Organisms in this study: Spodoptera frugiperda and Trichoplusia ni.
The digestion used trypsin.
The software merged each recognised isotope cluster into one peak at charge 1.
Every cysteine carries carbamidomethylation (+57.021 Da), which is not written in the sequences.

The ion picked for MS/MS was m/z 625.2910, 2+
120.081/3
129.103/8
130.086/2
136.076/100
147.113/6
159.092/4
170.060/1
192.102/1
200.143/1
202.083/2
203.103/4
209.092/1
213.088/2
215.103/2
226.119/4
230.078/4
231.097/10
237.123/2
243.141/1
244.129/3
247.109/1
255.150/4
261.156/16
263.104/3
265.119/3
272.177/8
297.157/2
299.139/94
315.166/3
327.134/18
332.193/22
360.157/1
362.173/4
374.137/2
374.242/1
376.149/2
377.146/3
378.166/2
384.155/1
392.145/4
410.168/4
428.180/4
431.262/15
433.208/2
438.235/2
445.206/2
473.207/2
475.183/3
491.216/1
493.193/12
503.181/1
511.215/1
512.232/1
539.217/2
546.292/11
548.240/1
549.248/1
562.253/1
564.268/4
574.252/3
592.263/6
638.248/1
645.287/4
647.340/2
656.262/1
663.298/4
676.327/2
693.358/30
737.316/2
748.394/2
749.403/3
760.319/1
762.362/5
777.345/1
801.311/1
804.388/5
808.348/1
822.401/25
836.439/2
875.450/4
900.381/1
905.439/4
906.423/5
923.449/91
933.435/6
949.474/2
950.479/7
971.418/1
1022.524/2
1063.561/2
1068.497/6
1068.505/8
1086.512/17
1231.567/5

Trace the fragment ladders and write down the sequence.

Given a precursor m/z of 625.2910 and a charge of 2+, the neutral mass equals 1248.567 Da.

y series, C-terminal end first, starting from the mass of water plus a proton (19.018):
y1 147.113: +128.095 = K
y2 261.156: +114.043 = N
y3 332.193: +71.037 = A
y4 431.262: +99.069 = V
y5 546.292: +115.030 = D
y6 693.358: +147.066 = F
y7 822.401: +129.043 = E
y8 923.449: +101.048 = T
y9 1086.512: +163.063 = Y
Gap between the last y ion and the whole peptide (MH+): 163.06 = Y

Beginning at a proton (1.007), read the b ions from the N-terminus:
b2 327.134: +326.127 = possibly Y + Y
b3 428.180: +101.046 = T

The match is the peptide YYTEFDVANK. Its calculated mass is 1248.566 Da.

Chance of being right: 0.99
Interpreted peaks:
120.081  immonium F
129.103  y1-H2O
130.086  y1-NH3
136.076  immonium Y
147.113  y1
203.103  int(TE-CO)
213.088  int(TE-H2O)
215.103  int(DV)
231.097  int(TE)
237.123  int(YT-CO)
244.129  y2-NH3
247.109  int(YT-H2O)
261.156  y2
263.104  int(FD)
265.119  int(YT)
299.139  a2
315.166  y3-NH3
327.134  b2
332.193  y3
360.157  int(TEF-H2O)
362.173  int(FDV)
374.137  int(EFD-H2O)
378.166  int(TEF)
392.145  int(EFD)
410.168  b3-H2O
428.180  b3
431.262  y4
433.208  int(FDVA)
491.216  int(EFDV)
493.193  int(TEFD)
539.217  b4-H2O
546.292  y5
676.327  y6-NH3
693.358  y6
801.311  b6-H2O
804.388  y7-H2O
822.401  y7
900.381  b7-H2O
905.439  y8-H2O
906.423  y8-NH3
923.449  y8
971.418  b8-H2O
1068.497  y9-H2O
1086.512  y9